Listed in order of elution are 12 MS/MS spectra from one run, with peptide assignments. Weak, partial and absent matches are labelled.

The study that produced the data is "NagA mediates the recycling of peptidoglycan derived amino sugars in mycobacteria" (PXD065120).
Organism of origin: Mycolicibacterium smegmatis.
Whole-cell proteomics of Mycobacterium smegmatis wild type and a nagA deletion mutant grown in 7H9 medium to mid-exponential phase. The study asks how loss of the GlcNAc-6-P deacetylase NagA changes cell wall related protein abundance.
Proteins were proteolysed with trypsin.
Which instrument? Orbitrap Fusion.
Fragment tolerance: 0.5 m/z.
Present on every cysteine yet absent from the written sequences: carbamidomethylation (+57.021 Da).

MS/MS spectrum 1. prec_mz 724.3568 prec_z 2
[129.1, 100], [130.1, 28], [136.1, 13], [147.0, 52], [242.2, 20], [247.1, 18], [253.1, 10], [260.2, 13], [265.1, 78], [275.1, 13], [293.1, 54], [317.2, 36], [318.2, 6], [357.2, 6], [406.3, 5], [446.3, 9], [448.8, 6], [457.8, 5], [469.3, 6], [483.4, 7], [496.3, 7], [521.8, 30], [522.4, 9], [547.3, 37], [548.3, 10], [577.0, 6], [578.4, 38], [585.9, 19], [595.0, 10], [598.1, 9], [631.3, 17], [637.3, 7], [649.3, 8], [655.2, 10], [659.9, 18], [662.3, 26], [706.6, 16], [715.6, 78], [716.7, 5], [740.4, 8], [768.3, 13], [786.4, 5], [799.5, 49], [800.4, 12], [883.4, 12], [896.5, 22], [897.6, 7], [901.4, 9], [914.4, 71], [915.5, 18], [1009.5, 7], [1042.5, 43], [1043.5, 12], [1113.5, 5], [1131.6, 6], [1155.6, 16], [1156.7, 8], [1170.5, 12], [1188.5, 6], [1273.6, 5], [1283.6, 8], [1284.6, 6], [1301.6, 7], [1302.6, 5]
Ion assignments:
m/z 147.0: y1 +K
m/z 260.2: y2 +L
m/z 317.2: y3 +G
m/z 446.3: y4 +E
m/z 547.3: y5 +T
m/z 662.3: y6 +D
m/z 799.5: y7 +H
m/z 914.4: y8 +D
m/z 457.8: y8 2+
m/z 1042.5: y9 +K
m/z 521.8: y9 2+
m/z 1155.6: y10 +L
m/z 578.4: y10 2+
m/z 659.9: y11 2+ +Y
m/z 293.1: b2 +EY
m/z 406.3: b3 +L
m/z 649.3: b5 +KD
m/z 786.4: b6 +H
m/z 901.4: b7 +D
m/z 1131.6: b9 +TE
m/z 1188.5: b10 +G
m/z 595.0: b10 2+
m/z 1301.6: b11 +L
m/z 129.1: y1-H2O
m/z 242.2: y2-H2O
m/z 896.5: y8-H2O
m/z 448.8: y8-H2O 2+
m/z 275.1: b2-H2O
m/z 631.3: b5-H2O
m/z 768.3: b6-H2O
m/z 883.4: b7-H2O
m/z 1113.5: b9-H2O
m/z 1170.5: b10-H2O
m/z 1283.6: b11-H2O
m/z 265.1: a2
m/z 1273.6: a11
m/z 715.6: precursor-H2O 2+
m/z 136.1: imm(Y)
m/z 548.3: y5 M+1
m/z 800.4: y7 M+1
m/z 897.6: y8-H2O M+1
m/z 915.5: y8 M+1
m/z 1043.5: y9 M+1
m/z 1156.7: y10 M+1
m/z 1302.6: b11 M+1
Sequence: EYLKDHDTEGLK (confidence 0.99)
Precursor error: -0.0 ppm; Species: Mycolicibacterium smegmatis; Precursor neutral mass: 1446.699 Da

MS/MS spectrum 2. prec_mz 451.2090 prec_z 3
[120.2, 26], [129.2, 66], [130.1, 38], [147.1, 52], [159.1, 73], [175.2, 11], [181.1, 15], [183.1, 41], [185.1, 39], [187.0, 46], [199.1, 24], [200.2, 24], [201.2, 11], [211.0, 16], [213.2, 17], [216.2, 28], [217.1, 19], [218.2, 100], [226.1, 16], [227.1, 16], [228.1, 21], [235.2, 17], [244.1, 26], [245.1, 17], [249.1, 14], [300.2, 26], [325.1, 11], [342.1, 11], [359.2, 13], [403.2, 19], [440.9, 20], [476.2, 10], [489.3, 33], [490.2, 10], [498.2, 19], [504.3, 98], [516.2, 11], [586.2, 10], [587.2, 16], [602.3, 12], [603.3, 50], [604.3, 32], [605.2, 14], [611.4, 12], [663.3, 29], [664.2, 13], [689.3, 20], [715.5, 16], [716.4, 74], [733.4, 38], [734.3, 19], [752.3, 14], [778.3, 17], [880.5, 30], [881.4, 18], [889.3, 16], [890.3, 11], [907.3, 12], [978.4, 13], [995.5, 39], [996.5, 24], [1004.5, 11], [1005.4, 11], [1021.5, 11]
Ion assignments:
m/z 147.1: y1 +K
m/z 218.2: y2 +A
m/z 489.3: y4 +RD
m/z 733.4: y6 +ED
m/z 880.5: y7 +F
m/z 440.9: y7 2+
m/z 995.5: y8 +D
m/z 498.2: y8 2+
m/z 228.1: b2 +LN
m/z 603.3: b10 2+
m/z 129.2: y1-H2O
m/z 200.2: a2 or y2-H2O
m/z 120.2: imm(F)
m/z 490.2: y4 M+1
m/z 734.3: y6 M+1
m/z 881.4: y7 M+1
m/z 996.5: y8 M+1
Sequence: LNEDFEDRDAK (confidence 0.99)
Precursor error: -0.0 ppm; Species: Mycolicibacterium smegmatis; Precursor neutral mass: 1350.605 Da

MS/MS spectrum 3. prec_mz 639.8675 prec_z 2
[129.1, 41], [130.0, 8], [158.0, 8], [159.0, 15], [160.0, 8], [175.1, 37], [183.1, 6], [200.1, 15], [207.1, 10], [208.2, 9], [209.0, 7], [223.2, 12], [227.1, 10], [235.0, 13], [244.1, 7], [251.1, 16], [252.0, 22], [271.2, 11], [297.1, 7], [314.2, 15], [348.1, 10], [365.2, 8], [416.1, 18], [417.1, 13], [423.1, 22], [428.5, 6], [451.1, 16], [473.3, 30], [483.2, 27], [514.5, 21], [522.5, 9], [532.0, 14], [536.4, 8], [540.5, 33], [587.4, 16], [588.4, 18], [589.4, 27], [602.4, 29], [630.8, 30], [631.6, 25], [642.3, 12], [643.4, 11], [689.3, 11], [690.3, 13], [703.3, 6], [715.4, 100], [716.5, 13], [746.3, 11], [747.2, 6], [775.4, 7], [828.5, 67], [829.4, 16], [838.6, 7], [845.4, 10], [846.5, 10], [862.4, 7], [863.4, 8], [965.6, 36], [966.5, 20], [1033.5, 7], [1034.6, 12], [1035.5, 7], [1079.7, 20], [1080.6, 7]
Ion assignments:
m/z 175.1: y1 +R
m/z 588.4: y5
m/z 1079.7: y10
m/z 540.5: y10 2+
m/z 200.1: b2 +KA
m/z 158.0: y1-NH3
m/z 863.4: y8-H2O
m/z 183.1: b2-NH3
m/z 271.2: a3 or y2-NH3
m/z 630.8: precursor-H2O 2+
m/z 1080.6: y10 M+1
Sequence: KAVVVHGANDLR (confidence 0.45)
Precursor neutral mass: 1277.720 Da

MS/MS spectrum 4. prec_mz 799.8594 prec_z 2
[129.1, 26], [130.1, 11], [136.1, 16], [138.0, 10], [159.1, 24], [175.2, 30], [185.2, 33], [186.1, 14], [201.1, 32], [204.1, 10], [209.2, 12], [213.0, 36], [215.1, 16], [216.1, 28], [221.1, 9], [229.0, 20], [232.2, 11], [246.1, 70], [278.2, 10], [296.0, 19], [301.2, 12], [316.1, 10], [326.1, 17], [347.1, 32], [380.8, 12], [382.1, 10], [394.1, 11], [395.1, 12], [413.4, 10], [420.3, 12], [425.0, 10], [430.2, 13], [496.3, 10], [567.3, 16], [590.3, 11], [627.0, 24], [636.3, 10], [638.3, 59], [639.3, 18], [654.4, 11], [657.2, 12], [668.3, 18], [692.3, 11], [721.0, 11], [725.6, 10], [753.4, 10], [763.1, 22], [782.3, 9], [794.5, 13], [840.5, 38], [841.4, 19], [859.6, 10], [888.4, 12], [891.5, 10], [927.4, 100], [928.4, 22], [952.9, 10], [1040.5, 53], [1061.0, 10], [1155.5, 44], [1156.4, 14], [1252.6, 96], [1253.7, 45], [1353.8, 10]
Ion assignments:
m/z 175.2: y1 +R
m/z 232.2: y2 +G
m/z 420.3: y4 +ST
m/z 567.3: y5 +F
m/z 638.3: y6 +A
m/z 753.4: y7 +D
m/z 840.5: y8 +S
m/z 927.4: y9 +S
m/z 1040.5: y10 +I
m/z 1155.5: y11 +D
m/z 1252.6: y12 +P
m/z 627.0: y12 2+
m/z 246.1: b2 +MN
m/z 347.1: b3 +T
m/z 215.1: y2-NH3
m/z 229.0: b2-NH3
m/z 639.3: y6 M+1
m/z 841.4: y8 M+1
m/z 928.4: y9 M+1
m/z 1156.4: y11 M+1
m/z 1253.7: y12 M+1
Sequence: MNTPDISSDAFSTGR (confidence 0.99)
Precursor error: +0.0 ppm; Species: Mycolicibacterium smegmatis; Precursor neutral mass: 1597.704 Da

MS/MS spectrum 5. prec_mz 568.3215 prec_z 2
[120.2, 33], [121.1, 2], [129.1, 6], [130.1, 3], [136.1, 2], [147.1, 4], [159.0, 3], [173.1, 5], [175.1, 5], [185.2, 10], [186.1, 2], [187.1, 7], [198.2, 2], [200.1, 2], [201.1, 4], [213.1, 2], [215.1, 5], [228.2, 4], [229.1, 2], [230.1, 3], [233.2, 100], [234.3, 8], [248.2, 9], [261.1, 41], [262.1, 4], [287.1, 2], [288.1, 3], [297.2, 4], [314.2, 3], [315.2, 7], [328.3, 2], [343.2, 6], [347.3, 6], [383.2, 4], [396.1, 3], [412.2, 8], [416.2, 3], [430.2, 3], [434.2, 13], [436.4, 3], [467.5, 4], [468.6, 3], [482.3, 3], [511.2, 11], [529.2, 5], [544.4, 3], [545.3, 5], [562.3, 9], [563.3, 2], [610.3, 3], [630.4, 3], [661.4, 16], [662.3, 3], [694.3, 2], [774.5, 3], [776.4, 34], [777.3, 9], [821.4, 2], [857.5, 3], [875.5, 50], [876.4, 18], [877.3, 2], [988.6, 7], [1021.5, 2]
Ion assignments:
m/z 147.1: y1 +K
m/z 248.2: y2 +T
m/z 347.3: y3 +V
m/z 434.2: y4 +S
m/z 562.3: y5 +Q
m/z 661.4: y6 +V
m/z 776.4: y7 +D
m/z 875.5: y8 +V
m/z 988.6: y9 +L
m/z 261.1: b2 +FL
m/z 129.1: y1-H2O
m/z 230.1: y2-H2O
m/z 416.2: y4-H2O
m/z 544.4: y5-H2O
m/z 545.3: y5-NH3
m/z 857.5: y8-H2O
m/z 233.2: a2
m/z 563.3: y5 M+1
m/z 662.3: y6 M+1
m/z 777.3: y7 M+1
m/z 876.4: y8 M+1
Sequence: FLVDVQSVTK (confidence 0.99)
Precursor error: -0.0 ppm; Species: Mycolicibacterium smegmatis; Precursor neutral mass: 1134.628 Da

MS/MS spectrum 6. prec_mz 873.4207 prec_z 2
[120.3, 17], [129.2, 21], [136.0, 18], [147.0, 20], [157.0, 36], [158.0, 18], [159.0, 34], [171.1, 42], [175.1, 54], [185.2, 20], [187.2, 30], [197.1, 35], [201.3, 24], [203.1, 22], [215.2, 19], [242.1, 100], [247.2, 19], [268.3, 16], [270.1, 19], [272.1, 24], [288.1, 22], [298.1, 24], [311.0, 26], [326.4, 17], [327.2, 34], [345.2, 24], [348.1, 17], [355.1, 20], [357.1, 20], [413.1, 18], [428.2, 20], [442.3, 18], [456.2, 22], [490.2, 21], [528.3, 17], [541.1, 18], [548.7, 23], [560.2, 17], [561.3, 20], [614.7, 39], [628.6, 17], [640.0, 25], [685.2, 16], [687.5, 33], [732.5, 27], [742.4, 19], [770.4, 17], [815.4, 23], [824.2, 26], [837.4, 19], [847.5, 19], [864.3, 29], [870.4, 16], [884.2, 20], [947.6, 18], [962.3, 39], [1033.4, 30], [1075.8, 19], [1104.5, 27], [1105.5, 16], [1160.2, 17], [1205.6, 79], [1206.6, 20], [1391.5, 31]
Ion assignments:
m/z 175.1: y1 +R
m/z 345.2: y3 +AV
m/z 732.5: y6 +EEE
m/z 847.5: y7 +D
m/z 962.3: y8 +D
m/z 1033.4: y9 +A
m/z 1104.5: y10 +A
m/z 1205.6: y11 +T
m/z 1391.5: y12 +W
m/z 171.1: b2 +LG
m/z 242.1: b3 +A
m/z 355.1: b4 +I
m/z 541.1: b5 +W
m/z 157.0: y1-H2O
m/z 687.5: y12-H2O 2+
m/z 327.2: y3-H2O or a4
m/z 864.3: precursor-H2O 2+
m/z 159.0: imm(W)
m/z 1105.5: y10 M+1
m/z 1206.6: y11 M+1
Sequence: LGAIWTAADDEEEAVR (confidence 0.99)
Precursor error: +0.0 ppm; Species: Mycolicibacterium smegmatis; Precursor neutral mass: 1744.827 Da

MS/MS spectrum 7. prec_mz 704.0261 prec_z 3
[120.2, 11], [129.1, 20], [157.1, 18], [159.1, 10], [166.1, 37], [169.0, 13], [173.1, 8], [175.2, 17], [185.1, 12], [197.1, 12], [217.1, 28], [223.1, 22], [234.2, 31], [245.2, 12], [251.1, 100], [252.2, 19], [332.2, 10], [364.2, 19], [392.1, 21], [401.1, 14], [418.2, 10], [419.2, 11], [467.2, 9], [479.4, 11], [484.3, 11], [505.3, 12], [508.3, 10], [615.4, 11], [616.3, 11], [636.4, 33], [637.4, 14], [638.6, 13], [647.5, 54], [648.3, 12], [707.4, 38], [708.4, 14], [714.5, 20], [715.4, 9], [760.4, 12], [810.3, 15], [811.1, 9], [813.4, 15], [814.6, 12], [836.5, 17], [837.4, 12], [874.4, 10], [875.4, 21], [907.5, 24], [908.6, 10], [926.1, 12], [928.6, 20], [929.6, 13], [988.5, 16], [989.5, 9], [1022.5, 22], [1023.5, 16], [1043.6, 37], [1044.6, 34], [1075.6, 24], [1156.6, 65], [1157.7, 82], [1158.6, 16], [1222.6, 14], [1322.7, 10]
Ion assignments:
m/z 175.2: y1 +R
m/z 508.3: y4 +VSF
m/z 636.4: y6 +GA
m/z 707.4: y7 +A
m/z 836.5: y8 +E
m/z 907.5: y9 +A
m/z 1022.5: y10 +D
m/z 1322.7: y13 +GDK
m/z 810.3: y16 2+ +LLA
m/z 197.1: b2 +VP
m/z 120.2: imm(F)
m/z 637.4: y6 M+1
m/z 708.4: y7 M+1
m/z 837.4: y8 M+1
m/z 908.6: y9 M+1
m/z 1023.5: y10 M+1
Sequence: VPFM[Oxidation]LLAGDKDAEAGAVSFR (confidence 0.99)
Precursor error: -0.0 ppm; Species: Mycolicibacterium smegmatis; Precursor neutral mass: 2109.056 Da

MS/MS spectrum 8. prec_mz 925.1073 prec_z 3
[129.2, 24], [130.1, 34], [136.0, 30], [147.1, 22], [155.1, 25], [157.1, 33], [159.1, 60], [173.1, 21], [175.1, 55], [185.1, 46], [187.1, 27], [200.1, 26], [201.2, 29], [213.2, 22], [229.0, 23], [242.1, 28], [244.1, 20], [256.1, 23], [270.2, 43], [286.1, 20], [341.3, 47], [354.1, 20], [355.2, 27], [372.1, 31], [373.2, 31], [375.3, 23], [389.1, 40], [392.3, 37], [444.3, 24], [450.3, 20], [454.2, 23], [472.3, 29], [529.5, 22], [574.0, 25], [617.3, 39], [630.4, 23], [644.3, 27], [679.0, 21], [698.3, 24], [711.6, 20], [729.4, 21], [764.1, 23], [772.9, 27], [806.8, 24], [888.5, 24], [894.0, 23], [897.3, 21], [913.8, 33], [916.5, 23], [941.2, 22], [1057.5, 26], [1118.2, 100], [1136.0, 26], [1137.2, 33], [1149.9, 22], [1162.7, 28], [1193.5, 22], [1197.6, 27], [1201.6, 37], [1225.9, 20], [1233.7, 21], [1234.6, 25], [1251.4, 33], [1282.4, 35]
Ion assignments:
m/z 175.1: y1 +R
m/z 375.3: y3 +EA
m/z 1162.7: y10
m/z 1233.7: y11 +A
m/z 1193.5: y20 2+
m/z 389.1: b3 +WSD
m/z 806.8: b13 2+
m/z 157.1: y1-H2O
m/z 256.1: b2-H2O
m/z 617.3: b5 or y5
m/z 136.0: imm(Y)
m/z 159.1: imm(W)
Sequence: WSDIDMYQHINHATMVTILEEAR (confidence 0.90)
Precursor error: +0.0 ppm; Species: Mycolicibacterium smegmatis; Precursor neutral mass: 2772.300 Da

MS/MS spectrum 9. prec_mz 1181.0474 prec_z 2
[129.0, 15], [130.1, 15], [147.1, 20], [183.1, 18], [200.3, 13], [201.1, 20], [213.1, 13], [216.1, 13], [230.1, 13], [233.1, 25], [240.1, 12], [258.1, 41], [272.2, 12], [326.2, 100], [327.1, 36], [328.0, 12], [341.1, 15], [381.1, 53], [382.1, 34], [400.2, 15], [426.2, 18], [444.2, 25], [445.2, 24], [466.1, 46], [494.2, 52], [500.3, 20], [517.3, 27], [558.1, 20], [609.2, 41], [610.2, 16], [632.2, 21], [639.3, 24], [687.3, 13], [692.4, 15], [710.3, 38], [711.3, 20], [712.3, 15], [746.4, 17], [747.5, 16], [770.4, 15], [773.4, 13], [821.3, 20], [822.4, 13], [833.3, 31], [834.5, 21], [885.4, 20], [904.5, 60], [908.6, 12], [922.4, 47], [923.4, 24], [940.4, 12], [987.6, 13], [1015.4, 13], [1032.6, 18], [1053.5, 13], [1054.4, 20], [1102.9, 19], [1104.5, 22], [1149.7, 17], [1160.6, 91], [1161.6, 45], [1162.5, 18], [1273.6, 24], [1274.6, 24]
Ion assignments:
m/z 147.1: y1 +K
m/z 517.3: y4 +QLE
m/z 632.2: y5 +D
m/z 746.4: y6 +N
m/z 833.3: y7 +S
m/z 904.5: y8 +A
m/z 1032.6: y9 +Q
m/z 1160.6: y11 +GA
m/z 1273.6: y12 +I
m/z 129.0: y1-H2O
m/z 130.1: y1-NH3
m/z 500.3: y4-NH3
m/z 1015.4: y9-NH3
m/z 381.1: b4-NH3
m/z 494.2: b5-NH3
m/z 609.2: b6-NH3
m/z 710.3: b7-NH3
m/z 940.4: b9-NH3
m/z 610.2: b6-NH3 M+1
m/z 711.3: b7-NH3 M+1
m/z 1161.6: y11 M+1
Sequence: QGDPLDTETMIGAQASNDQLEK (confidence 0.90)
Precursor error: +0.0 ppm; Precursor neutral mass: 2360.080 Da

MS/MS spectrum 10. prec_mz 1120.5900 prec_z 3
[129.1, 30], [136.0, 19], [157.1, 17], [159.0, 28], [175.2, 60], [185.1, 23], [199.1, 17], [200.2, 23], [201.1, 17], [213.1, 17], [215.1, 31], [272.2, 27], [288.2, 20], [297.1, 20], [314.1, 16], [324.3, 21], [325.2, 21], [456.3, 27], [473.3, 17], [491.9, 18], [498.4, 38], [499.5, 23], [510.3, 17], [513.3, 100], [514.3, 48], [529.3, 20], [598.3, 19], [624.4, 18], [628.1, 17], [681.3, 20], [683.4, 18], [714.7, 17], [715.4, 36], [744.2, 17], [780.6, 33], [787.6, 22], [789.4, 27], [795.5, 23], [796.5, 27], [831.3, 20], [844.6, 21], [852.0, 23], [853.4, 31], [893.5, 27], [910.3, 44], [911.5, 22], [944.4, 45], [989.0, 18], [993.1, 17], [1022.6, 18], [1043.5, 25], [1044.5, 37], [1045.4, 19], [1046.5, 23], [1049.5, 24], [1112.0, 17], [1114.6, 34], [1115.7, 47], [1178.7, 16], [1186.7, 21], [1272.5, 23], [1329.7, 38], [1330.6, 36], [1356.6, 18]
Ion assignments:
m/z 175.2: y1 +R
m/z 288.2: y2 +L
m/z 456.3: y4 +PA
m/z 513.3: y5 +G
m/z 715.4: y7 +SD
m/z 944.4: y9 +ND
m/z 1043.5: y10 +V
m/z 1114.6: y11 +A
m/z 1272.5: y13 +SA
m/z 1329.7: y14 +G
m/z 213.1: b2 +VL
m/z 789.4: b17 2+
m/z 910.3: b19 2+ +LE
m/z 1044.5: b22 2+ +LVG
m/z 157.1: y1-H2O
m/z 510.3: b5-H2O
m/z 624.4: b6-NH3
m/z 681.3: b7-NH3
m/z 185.1: a2
m/z 1330.6: y14 M+1
Sequence: VLNNSLGVVHGGISASALELVGSAAVNDSDGPALR (confidence 0.90)
Precursor error: +0.0 ppm; Precursor neutral mass: 3358.748 Da

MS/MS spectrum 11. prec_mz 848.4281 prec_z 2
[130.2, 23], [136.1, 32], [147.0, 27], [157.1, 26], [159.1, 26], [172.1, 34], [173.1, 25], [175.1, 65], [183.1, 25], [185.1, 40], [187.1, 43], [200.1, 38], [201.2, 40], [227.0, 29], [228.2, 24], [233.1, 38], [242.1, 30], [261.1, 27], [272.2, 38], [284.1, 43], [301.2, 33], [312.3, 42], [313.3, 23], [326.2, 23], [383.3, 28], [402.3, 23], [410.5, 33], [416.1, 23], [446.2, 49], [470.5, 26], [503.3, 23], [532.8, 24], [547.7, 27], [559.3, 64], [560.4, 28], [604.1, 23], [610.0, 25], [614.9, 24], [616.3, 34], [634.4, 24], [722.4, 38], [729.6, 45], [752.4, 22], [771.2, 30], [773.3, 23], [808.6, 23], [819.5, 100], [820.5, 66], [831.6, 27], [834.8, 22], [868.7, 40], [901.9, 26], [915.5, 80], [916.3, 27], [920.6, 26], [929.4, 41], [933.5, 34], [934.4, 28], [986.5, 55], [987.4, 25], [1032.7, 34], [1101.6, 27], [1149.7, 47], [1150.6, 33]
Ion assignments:
m/z 175.1: y1 +R
m/z 503.3: y5
m/z 616.3: y6 +L
m/z 729.6: y7 +L
m/z 915.5: y8 +W
m/z 986.5: y9 +A
m/z 1149.7: y10 +Y
m/z 201.2: b2 +EA
m/z 272.2: b3 +A
m/z 157.1: y1-H2O
m/z 183.1: b2-H2O
m/z 136.1: imm(Y)
m/z 159.1: imm(W)
m/z 916.3: y8 M+1
m/z 987.4: y9 M+1
m/z 1150.6: y10 M+1
Sequence: EAAFQYAWLLAAADR (confidence 0.99)
Precursor error: -0.0 ppm; Species: Mycolicibacterium smegmatis; Precursor neutral mass: 1694.842 Da

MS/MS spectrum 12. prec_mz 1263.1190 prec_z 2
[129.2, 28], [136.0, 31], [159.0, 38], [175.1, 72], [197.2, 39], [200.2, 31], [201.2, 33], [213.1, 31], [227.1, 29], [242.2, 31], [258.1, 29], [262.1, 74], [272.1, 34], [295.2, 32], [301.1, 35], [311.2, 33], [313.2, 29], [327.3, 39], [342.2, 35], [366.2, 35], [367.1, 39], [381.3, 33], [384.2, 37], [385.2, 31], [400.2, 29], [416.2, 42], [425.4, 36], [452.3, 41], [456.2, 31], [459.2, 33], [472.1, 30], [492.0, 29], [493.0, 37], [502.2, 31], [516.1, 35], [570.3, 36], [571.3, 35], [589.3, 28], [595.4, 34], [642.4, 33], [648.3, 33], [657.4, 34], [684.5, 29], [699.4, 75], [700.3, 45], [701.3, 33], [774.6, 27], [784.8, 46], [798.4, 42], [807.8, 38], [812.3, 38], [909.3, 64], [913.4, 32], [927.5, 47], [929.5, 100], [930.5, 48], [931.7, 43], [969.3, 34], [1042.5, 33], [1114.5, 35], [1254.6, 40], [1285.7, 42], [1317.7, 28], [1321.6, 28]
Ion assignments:
m/z 175.1: y1 +R
m/z 262.1: y2 +S
m/z 648.3: y6
m/z 929.5: y9 +PLA
m/z 1285.7: y12 +AWV
m/z 699.4: b6
m/z 812.3: b7 +I
m/z 927.5: b8 +D
m/z 272.1: a3
m/z 159.0: imm(W)
m/z 930.5: y9 M+1
Sequence: ELGFDHIDPTDAWVPLAALSDSR (confidence 0.90)
Precursor error: +0.0 ppm; Species: Mycolicibacterium smegmatis; Precursor neutral mass: 2524.223 Da